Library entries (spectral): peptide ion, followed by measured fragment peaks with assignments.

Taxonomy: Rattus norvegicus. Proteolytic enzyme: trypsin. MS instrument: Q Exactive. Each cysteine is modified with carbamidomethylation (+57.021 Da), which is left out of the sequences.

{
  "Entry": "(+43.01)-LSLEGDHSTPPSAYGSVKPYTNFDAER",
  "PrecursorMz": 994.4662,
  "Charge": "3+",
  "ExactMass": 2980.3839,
  "peakList": [[226.118, 26, "b_2-H2O"], [228.170, 25, "VK internal"], [244.129, 53, "b_2"], [264.134, 20, "PPS-H2O internal"], [282.145, 17, "PPS internal"], [290.114, 28], [339.203, 25, "b_3-H2O"], [357.211, 18, "b_3"], [375.198, 134, "y_3"], [404.197, 18], [632.305, 17], [642.287, 20], [660.300, 36], [741.352, 24], [751.338, 42, "y_6"], [759.368, 22], [776.033, 21], [778.357, 20, "b_15^2"], [795.365, 20, "b_7"], [833.053, 16], [852.384, 56, "y_7"], [864.388, 43, "b_8-H2O"], [882.402, 25, "b_8"], [887.460, 46], [922.424, 40], [939.399, 19], [940.436, 67], [943.441, 18], [946.481, 32], [955.450, 18, "a_9"], [965.426, 123, "b_9-H2O"], [983.442, 161, "b_9"], [1015.450, 32, "y_8"], [1036.458, 17], [1068.508, 16], [1112.498, 999, "y_9"], [1116.378, 32], [1162.533, 45, "y_21^2"], [1240.596, 211, "y_10"], [1316.483, 56], [1335.609, 23, "b_13"], [1339.656, 39, "y_11"], [1345.641, 21], [1426.676, 24, "y_12"], [1445.515, 29], [1483.705, 78, "y_13"], [1558.622, 21], [1624.760, 56], [1646.786, 40, "y_14"], [1668.251, 38], [1741.827, 17, "b_17"], [1860.383, 92], [1901.892, 36, "y_17"], [1959.919, 171], [1998.953, 425, "y_18"], [2099.999, 70, "y_19"], [2187.995, 59], [2496.169, 50, "y_23"], [2619.588, 17], [2825.357, 53, "y_26"], [2852.342, 47], [2964.380, 93], [2970.944, 38], [2981.426, 384]]
}
Chance of being right: 85%

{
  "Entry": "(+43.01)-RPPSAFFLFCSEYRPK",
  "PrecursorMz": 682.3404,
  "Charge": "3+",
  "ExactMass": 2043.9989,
  "peakList": [[147.113, 86, "y_1"], [159.077, 96], [169.097, 108], [175.118, 67], [183.149, 233], [185.164, 240], [187.107, 336], [200.114, 69, "b_1"], [201.122, 168], [211.144, 120], [213.087, 331], [215.102, 550], [229.118, 218], [242.149, 119], [244.165, 389, "y_2"], [294.180, 69], [312.154, 240], [344.145, 215], [388.231, 103], [397.257, 105], [427.181, 397], [429.199, 83], [443.215, 169], [453.208, 164], [470.726, 73], [482.243, 82], [498.257, 156], [509.752, 150], [513.309, 97], [517.273, 105], [526.249, 110], [552.291, 322, "b_5"], [563.329, 181, "y_4"], [567.361, 278], [568.837, 81], [583.335, 143], [616.790, 112], [671.362, 83, "a_6"], [680.332, 240], [692.371, 136, "y_5"], [699.356, 741, "b_6"], [714.431, 171], [779.401, 652, "y_6"], [795.409, 115], [818.429, 233, "a_7"], [846.428, 704, "b_7"], [852.436, 552], [905.416, 174], [925.420, 108], [931.505, 97], [939.432, 719, "y_7"], [959.502, 347, "b_8"], [963.475, 260], [1025.619, 999], [1062.559, 71], [1079.573, 212], [1086.500, 444, "y_8"], [1088.503, 207], [1194.580, 237], [1199.583, 146, "y_9"], [1293.669, 74], [1365.731, 267], [1505.734, 799], [1954.904, 105]]
}
Chance of being right: 85%

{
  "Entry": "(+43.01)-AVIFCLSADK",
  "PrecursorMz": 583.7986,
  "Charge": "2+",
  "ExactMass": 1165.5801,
  "peakList": [[80.942, 39], [83.144, 38], [84.082, 35, "Imm-K-NH3"], [86.097, 999, "Imm-L/I"], [96.900, 79], [112.076, 56], [115.050, 220, "b_1"], [120.081, 187, "Imm-F"], [129.102, 60, "y_1-H2O"], [130.087, 43, "y_1-NH3"], [136.076, 177], [143.118, 55], [157.098, 47], [157.941, 40], [171.113, 83], [185.165, 79], [186.124, 114, "a_2"], [201.125, 60, "LS internal"], [214.119, 619, "b_2"], [228.134, 75], [233.165, 75], [249.159, 41], [262.141, 47, "y_2"], [274.122, 52, "CL internal"], [288.203, 115], [291.969, 39], [308.106, 71, "FC internal"], [320.530, 43], [327.200, 95, "b_3"], [333.177, 71, "y_3"], [420.208, 221, "y_4"], [533.290, 97, "y_5"], [574.350, 61], [646.363, 50], [693.322, 307, "y_6"], [840.389, 666, "y_7"], [938.456, 82], [953.459, 255, "y_8"], [1052.548, 95, "y_9"], [1100.055, 55], [1165.681, 150], [1167.749, 246]]
}
Chance of being right: 85%